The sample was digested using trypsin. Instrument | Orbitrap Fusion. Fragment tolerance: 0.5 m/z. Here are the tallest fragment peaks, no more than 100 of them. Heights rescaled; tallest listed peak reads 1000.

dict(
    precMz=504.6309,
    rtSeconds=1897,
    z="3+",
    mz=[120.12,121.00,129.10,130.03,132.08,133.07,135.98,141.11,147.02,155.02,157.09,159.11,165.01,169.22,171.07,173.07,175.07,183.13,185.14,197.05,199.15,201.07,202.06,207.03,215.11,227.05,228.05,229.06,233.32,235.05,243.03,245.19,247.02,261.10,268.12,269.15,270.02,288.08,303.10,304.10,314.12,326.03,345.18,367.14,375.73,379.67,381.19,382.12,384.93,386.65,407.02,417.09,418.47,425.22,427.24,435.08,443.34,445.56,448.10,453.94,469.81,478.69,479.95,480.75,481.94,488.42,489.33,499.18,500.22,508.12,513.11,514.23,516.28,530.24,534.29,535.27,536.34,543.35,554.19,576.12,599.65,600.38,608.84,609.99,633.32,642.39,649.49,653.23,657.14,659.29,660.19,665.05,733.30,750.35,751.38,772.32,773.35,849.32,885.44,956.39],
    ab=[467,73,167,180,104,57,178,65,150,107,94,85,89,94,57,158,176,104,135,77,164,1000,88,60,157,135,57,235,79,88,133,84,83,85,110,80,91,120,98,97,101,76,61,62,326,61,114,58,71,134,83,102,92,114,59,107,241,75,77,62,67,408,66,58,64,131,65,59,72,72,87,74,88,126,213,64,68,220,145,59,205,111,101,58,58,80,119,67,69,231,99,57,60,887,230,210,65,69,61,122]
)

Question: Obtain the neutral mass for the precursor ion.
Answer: Neutral mass: 1510.871 Da; formula: (m/z − 1.00728) × 3.

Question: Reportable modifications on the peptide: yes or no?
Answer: No, there is none to report.

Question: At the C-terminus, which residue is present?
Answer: R = arginine.

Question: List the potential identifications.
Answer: EAILEALLEQVKR
Confidence: almost certain, 99%

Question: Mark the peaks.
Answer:
157.09 y1-H2O+
173.07 a2+
175.07 y1+
201.07 b2+
303.10 y2+
314.12 b3+ or b6++
386.65 y6++
443.34 y7++
478.69 y8++
530.24 y4+
543.35 y9++
659.29 y5+
660.19 y5+ isotope
772.32 y6+
773.35 y6+ isotope
885.44 y7+
956.39 y8+

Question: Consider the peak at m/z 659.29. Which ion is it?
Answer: m/z 659.29 is labelled y5+, which refers to the last 5 residues (EQVKR), charge 1+.

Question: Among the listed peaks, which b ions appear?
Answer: b2.

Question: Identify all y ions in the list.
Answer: y1, y2, y4, y5, y6, y7, y8 and y9.